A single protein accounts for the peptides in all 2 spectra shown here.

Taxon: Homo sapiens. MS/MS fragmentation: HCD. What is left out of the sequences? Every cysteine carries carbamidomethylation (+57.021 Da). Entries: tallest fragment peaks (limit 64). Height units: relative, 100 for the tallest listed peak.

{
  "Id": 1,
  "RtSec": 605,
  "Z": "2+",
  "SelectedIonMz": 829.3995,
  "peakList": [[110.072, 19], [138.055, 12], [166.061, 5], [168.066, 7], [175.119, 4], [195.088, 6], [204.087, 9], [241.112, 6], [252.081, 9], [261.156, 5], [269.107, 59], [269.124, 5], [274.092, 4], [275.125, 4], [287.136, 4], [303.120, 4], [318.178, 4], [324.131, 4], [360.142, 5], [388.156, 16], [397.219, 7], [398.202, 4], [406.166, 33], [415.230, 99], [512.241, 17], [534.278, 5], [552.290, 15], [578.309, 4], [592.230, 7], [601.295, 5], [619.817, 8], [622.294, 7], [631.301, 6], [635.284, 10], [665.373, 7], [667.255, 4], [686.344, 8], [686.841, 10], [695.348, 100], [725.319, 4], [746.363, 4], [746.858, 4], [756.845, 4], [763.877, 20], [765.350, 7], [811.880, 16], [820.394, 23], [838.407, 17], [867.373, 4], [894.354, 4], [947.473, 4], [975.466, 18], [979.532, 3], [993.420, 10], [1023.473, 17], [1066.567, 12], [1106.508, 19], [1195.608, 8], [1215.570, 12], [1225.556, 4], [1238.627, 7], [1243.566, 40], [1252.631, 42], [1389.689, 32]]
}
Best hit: MHHGESSQVLHPGNK (99%)
What each peak is:
110.072 H immonium
195.088 internal-HG
241.112 a2
261.156 y2
269.107 b2
269.124 internal-PGN
275.125 internal-HH
318.178 y3
324.131 internal-HGE
388.156 b3-H2O
397.219 y4-H2O
398.202 y4-NH3
406.166 b3
415.230 y4
552.290 y5
592.230 b5
665.373 y6
686.344 y13-H2O^2+
686.841 y13-NH3^2+
695.348 y13^2+
763.877 y14^2+
820.394 precursor-H2O^2+
894.354 b8
979.532 y9
993.420 b9
1066.567 y10
1106.508 b10
1195.608 y11
1215.570 a11
1225.556 b11-H2O
1243.566 b11
1252.631 y12
1389.689 y13

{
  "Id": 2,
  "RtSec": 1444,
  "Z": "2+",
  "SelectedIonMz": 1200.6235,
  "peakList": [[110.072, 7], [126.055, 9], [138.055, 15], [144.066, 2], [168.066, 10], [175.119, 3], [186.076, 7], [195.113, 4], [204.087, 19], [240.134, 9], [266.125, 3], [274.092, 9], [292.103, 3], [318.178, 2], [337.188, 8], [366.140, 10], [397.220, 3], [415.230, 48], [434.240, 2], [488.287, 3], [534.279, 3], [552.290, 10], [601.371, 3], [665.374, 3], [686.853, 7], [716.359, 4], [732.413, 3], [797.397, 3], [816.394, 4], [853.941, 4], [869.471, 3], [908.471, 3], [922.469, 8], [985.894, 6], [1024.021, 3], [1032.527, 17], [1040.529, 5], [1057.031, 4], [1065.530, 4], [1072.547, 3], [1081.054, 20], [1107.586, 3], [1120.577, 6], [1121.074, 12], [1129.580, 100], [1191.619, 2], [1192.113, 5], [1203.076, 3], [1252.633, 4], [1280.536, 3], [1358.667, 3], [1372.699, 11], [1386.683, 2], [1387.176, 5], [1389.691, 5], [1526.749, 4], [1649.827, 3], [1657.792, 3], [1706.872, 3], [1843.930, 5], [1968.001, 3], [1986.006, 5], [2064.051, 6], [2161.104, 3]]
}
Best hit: AAPPPPVLMHHGESSQVLHPGNK (99%)
What each peak is:
110.072 H immonium
195.113 internal-PP
240.134 b3
318.178 y3
337.188 b4
397.220 y4-H2O
415.230 y4
434.240 b5
488.287 internal-PPPPV
552.290 y5
601.371 internal-PPPPVL
665.374 y6
1024.021 y19-NH3^2+
1032.527 y19^2+
1072.547 y20-NH3^2+
1081.054 y20^2+
1120.577 y21-H2O^2+
1121.074 y21-NH3^2+
1129.580 y21^2+
1191.619 precursor-H2O^2+
1192.113 precursor-NH3^2+
1252.633 y12
1389.691 y13
1526.749 y14
1657.792 y15
1968.001 b19-H2O
1986.006 b19
2064.051 y19
2161.104 y20

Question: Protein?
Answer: Alpha-1B-glycoprotein (A1BG, P04217).

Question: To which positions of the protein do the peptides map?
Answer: AAPPPPVLMHHGESSQVLHPGNK (205-227), MHHGESSQVLHPGNK (213-227).

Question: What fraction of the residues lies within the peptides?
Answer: The peptides cover 23 of the 495 residues, i.e. 5%.